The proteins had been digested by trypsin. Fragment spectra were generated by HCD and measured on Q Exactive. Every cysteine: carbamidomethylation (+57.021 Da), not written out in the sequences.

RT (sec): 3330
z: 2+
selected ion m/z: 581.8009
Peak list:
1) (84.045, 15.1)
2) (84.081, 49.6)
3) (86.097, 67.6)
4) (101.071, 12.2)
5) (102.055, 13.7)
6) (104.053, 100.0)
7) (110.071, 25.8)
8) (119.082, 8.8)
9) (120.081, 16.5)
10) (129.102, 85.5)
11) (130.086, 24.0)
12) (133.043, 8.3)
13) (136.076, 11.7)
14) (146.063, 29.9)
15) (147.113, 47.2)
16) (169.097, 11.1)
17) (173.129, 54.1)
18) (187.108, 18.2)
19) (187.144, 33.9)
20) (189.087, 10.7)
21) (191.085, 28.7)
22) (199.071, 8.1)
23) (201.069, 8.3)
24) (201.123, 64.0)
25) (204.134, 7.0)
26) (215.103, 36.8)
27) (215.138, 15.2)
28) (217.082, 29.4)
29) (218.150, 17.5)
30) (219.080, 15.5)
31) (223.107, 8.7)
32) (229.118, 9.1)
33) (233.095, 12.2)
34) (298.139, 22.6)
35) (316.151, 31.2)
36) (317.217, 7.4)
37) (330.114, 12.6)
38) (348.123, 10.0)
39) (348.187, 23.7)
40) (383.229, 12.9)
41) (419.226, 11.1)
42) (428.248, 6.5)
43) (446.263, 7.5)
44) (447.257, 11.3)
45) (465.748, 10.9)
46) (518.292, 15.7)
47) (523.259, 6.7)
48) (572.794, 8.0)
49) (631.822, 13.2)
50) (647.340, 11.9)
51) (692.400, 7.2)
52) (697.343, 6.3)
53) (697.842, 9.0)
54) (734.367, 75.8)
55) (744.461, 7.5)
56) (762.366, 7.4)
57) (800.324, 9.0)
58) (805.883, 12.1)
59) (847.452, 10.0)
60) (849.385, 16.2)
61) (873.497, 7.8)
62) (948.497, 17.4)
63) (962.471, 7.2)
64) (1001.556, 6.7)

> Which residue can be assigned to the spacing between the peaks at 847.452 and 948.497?
The match is threonine (T): gap 101.045, residue mass 101.048.

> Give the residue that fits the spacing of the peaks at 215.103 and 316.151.
The peaks are 101.048 apart, matching threonine (T) with residue mass 101.048.

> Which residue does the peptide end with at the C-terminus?
Lysine, i.e. K.

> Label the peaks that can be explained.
{"84.045": "imm. E-H2O", "84.081": "imm. K-NH3", "86.097": "imm. L/I", "102.055": "imm. E", "129.102": "y1-H2O+", "130.086": "y1-NH3+", "147.113": "y1+", "187.108": "a2+", "215.103": "b2+", "298.139": "b3-H2O+", "316.151": "b3+", "348.187": "y4+", "447.257": "y5+", "465.748": "y10-H2O++", "518.292": "y6+", "523.259": "y11-H2O++", "572.794": "precursor-H2O++", "647.340": "y7+", "734.367": "y8+", "847.452": "y9+", "948.497": "y10+"}

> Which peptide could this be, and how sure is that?
VDTISEAVGGSK
Posterior probability: 99%

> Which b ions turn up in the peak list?
b2 and b3.